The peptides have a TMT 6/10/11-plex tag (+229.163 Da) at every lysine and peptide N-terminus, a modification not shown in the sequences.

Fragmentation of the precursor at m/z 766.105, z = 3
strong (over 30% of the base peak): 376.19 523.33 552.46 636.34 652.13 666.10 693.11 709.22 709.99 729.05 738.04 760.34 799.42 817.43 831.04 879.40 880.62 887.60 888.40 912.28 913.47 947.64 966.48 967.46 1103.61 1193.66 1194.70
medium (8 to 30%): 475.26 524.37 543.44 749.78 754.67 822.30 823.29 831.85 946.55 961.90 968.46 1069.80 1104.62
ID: NMPVQLPLAHSGWLFK
Chance of being right: 99%
Mods: only the fixed ones
Formula: C103[13C]8H172N24[15N]2O24S
Calculated mass: 2295.2968 Da
Bonds covered: 10 of 15
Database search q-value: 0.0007
Source protein: DNA-directed RNA polymerase III subunit RPC4 (POLR3D, P05423)
Position in protein: 175-190
Measured neutral mass: 2295.293 Da
Residues whose order the peaks leave open: N1-M2, P3-Q5, P7-A9
Peak annotations: {"376.19": "y1", "475.26": "b2", "523.33": "y2", "524.37": "y2 isotope", "636.34": "y3", "666.10": "b10^2", "693.11": "y10^2", "709.22": "b11^2", "738.04": "b12^2", "749.78": "y11^2", "760.34": "prec-H2O^3", "799.42": "b5", "822.30": "y4", "831.04": "b13^2", "879.40": "y5", "887.60": "b14^2", "912.28": "b6", "913.47": "b6 isotope", "966.48": "y6", "967.46": "y6 isotope", "1103.61": "y7", "1104.62": "y7 isotope", "1193.66": "b9"}

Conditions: Sample: Homo sapiens. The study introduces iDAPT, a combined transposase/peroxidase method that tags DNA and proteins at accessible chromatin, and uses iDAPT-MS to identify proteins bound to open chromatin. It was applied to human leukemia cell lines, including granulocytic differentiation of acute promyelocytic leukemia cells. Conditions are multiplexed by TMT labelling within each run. The digesting enzyme was trypsin. Acquired on LTQ Orbitrap with CID. Fragment m/z values are accurate only to about 0.5.